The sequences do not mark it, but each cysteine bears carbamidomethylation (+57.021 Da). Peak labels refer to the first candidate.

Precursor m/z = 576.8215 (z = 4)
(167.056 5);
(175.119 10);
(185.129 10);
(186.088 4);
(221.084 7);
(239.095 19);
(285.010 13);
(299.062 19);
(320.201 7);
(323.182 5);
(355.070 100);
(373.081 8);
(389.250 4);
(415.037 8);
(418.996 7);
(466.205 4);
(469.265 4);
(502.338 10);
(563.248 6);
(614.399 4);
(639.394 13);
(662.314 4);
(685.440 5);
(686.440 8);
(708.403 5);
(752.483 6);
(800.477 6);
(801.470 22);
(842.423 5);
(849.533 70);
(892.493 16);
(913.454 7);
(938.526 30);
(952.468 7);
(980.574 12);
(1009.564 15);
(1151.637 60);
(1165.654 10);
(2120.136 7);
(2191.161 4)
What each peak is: 175.119 is y1+ +R | 389.250 is y3+ +TL | 502.338 is y4+ +I | 639.394 is y5+ +H | 320.201 is y5++ | 752.483 is y6+ +L | 849.533 is y7+ +P | 980.574 is y8+ +M | 1165.654 is y10+ +GQ | 2120.136 is y18+ | 185.129 is b2+ +LA | 913.454 is b8+
Call: LAAQYHTQLLGQMPLHITLR (prob. 99%)
Modifications: none | Elemental formula: C104H170N30O27S | Error: -0.2 ppm | Backbone bonds with an ion: 10 of 19 | Neutral mass: 2303.257 Da

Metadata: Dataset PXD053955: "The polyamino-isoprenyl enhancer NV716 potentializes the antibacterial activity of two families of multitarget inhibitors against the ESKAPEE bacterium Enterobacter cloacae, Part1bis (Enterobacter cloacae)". The sample is from Enterobacter cloacae. Sample conditions: strain: ATCC 23355; material: cell lysate; extract: streptavidin enrichment of click-labelled proteins. Digest: trypsin. What were the spectra measured on? Q Exactive Plus. Charge deconvolution was applied to those fragments whose charge was readable.